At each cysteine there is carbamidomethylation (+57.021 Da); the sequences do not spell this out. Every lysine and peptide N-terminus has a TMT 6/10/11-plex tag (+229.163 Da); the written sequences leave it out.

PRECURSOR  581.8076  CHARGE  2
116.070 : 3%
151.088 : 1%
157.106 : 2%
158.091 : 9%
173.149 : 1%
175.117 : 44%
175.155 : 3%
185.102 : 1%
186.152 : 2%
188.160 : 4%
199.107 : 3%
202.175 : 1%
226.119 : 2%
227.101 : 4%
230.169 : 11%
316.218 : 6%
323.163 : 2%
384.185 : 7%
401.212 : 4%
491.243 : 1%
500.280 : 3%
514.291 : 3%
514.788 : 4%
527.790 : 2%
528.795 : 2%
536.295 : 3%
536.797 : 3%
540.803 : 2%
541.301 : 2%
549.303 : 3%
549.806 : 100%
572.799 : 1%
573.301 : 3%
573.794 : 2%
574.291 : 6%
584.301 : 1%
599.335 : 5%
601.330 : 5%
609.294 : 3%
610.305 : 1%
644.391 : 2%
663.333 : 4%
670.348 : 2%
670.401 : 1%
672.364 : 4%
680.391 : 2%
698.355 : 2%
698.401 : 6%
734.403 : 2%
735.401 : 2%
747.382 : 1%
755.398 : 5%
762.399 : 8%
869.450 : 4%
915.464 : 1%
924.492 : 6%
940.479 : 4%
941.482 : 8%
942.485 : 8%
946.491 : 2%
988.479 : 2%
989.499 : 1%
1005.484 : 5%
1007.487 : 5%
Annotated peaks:
175.12  y1
401.21  y3
500.28  y4
601.33  y5
672.36  y6
491.24  b2
663.33  b4
762.40  b5
988.48  b7
157.11  y1-H2O
158.09  y1-NH3
384.19  y3-NH3
584.30  y5-NH3
755.40  y7-CH4SO
599.34  b4-CH4SO
698.40  b5-CH4SO
924.49  b7-CH4SO
316.22  a1
734.40  a5
549.81  p-CH4SO++
572.80  p-H2O++
573.30  p-NH3++
230.17  whole tag
Ranked matches:
1) NM[+15.9949]ATVPER, confident
Formula: C45[13C]4H84N13[15N]O16S | Calculated mass: 1161.6015 Da | Share of listed intensity explained: 67% | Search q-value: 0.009 | Termini: one end was not made by the enzyme | Residues whose order the peaks leave open: N1-M2, P6-E7

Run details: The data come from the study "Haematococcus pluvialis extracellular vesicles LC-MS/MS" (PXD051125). Digestion was done with trypsin.